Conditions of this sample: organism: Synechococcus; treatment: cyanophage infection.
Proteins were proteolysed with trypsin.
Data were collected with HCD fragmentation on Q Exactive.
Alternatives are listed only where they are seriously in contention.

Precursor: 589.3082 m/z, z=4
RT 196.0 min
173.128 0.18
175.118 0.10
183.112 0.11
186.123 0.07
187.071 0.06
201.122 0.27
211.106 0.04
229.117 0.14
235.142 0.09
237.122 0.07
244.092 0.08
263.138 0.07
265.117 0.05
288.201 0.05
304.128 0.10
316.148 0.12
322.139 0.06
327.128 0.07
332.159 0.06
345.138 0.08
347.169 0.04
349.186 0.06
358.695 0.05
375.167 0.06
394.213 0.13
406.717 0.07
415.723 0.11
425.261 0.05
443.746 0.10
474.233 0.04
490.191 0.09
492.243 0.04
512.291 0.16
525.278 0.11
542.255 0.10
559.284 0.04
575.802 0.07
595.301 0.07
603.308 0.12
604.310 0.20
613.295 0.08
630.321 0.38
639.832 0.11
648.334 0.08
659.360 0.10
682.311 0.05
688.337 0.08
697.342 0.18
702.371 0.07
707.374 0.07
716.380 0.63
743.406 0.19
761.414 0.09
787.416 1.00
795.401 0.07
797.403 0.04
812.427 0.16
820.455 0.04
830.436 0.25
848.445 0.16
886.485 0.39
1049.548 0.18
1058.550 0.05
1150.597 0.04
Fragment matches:
y1+	175.12
y2+	288.20
y3+	425.26
y4+	512.29
y5+	659.36
y6+	716.38
y6++	358.70
y7+	787.42
y7++	394.21
y8+	886.49
y8++	443.75
y9+	1049.55
y9++	525.28
y10+	1150.60
y10++	575.80
y11++	604.31
y12++	639.83
y13++	697.34
y15++	797.40
b2+	229.12
b5+	648.33
b6+	761.41
b7+	848.45
y11-H2O++	595.30
y13-H2O++	688.34
b2-H2O+	211.11
b4-H2O+	559.28
b5-H2O+	630.32
b6-H2O+	743.41
b7-H2O+	830.44
b7-H2O++	415.72
b9-H2O+	1058.55
a2+	201.12
a7+	820.46
int. DA	187.07
int. VY-CO	235.14
int. TY-CO	237.12
int. DAG	244.09
int. VY	263.14
int. TY	265.12
int. GTY-H2O	304.13
int. SID	316.15
int. GTY	322.14
int. DAGT	345.14
int. YK[+57.0215]	349.19
Potential peptides:
  EVYK[+57.0215]ALSIDAGTYVAGFSHLR 65%
  [+57.0215]-EVYKALSIDAGTYVAGFSHLR 10%
The peaks do not settle the modification site.
Observed mass: 2353.204 Da